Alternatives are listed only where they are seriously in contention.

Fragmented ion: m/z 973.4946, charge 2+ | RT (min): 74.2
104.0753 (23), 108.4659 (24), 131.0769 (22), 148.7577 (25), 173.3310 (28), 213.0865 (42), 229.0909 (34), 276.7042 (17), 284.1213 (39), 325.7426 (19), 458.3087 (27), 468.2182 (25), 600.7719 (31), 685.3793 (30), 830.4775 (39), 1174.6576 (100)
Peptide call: NNPDALM[Oxidation]TGSVMLQILGR
Estimated confidence: tentative, 60%
Alternative assignments: n/a
Fragment matches: 229.0909 b(2), 458.3087 y(4), 830.4775 y(7), 1174.6576 y(11)

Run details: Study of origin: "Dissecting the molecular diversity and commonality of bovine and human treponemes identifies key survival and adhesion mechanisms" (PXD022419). The sample: material: cell pellet. Protease for the digest: trypsin. The spectra were recorded on Q Exactive.